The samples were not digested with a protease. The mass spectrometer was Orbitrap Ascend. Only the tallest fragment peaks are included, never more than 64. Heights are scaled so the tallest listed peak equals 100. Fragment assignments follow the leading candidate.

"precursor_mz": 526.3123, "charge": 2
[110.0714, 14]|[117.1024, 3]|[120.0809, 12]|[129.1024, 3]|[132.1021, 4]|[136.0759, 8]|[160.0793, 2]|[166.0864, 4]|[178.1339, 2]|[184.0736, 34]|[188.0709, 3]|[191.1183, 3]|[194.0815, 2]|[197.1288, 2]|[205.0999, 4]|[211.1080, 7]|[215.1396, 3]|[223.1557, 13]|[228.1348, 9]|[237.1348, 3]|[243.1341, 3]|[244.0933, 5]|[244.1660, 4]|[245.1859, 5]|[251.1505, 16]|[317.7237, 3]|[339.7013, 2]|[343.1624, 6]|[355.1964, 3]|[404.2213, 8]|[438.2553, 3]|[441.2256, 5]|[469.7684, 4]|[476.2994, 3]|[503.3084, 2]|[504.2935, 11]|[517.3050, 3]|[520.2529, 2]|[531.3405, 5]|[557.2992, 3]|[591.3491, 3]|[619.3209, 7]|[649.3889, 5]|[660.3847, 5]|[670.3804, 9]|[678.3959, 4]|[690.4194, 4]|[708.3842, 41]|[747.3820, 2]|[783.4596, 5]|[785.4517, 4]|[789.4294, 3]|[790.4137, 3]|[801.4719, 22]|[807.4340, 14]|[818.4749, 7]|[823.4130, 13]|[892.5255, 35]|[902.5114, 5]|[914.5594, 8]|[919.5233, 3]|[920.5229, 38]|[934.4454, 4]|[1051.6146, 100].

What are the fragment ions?
132.1021 y1 +L | 245.1859 y2 +L | 801.4719 y7 | 914.5594 y8 +L | 251.1505 b2 +HL | 678.3959 b6 | 339.7013 b6++ | 807.4340 b7 +E | 404.2213 b7++ | 920.5229 b8 +L | 783.4596 y7-H2O | 531.3405 b5-H2O | 660.3847 b6-H2O | 789.4294 b7-H2O | 790.4137 b7-NH3 | 902.5114 b8-H2O | 223.1557 a2 | 892.5255 a8 | 517.3050 prec-H2O++ | 1051.6146 prec | 110.0714 immonium H

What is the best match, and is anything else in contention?
  HLGKIEELL: 99%

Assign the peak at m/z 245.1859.
That peak, m/z 245.1859, is y2: the last 2 residues (LL), charge 1+.